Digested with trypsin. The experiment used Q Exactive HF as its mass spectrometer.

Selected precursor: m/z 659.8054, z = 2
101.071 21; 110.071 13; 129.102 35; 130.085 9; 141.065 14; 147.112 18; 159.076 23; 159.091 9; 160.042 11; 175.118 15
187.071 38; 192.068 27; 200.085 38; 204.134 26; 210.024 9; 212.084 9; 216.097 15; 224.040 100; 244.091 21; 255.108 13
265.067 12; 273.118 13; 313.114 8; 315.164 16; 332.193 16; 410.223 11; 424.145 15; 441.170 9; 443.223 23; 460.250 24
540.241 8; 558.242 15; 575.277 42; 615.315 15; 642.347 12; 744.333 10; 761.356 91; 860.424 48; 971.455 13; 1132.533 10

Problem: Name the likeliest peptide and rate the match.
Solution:
  GEGSQVWDQQGK (confident, 99%)

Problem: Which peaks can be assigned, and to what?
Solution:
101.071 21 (Q immonium); 110.071 13 (?); 129.102 35 (y1-H2O); 130.085 9 (y1-NH3); 141.065 14 (?); 147.112 18 (y1); 159.076 23 (a2); 159.091 9 (W immonium); 160.042 11 (?); 175.118 15 (?)
187.071 38 (b2); 192.068 27 (?); 200.085 38 (?); 204.134 26 (y2); 210.024 9 (?); 212.084 9 (?); 216.097 15 (a3); 224.040 100 (?); 244.091 21 (b3); 255.108 13 (int. GSQ-H2O)
265.067 12 (?); 273.118 13 (int. GSQ); 313.114 8 (b4-H2O); 315.164 16 (y3-NH3); 332.193 16 (y3); 410.223 11 (?); 424.145 15 (?); 441.170 9 (b5-H2O); 443.223 23 (y4-NH3); 460.250 24 (y4)
540.241 8 (b6-H2O); 558.242 15 (?); 575.277 42 (y5); 615.315 15 (?); 642.347 12 (?); 744.333 10 (b7); 761.356 91 (y6); 860.424 48 (y7); 971.455 13 (y8-NH3); 1132.533 10 (y10)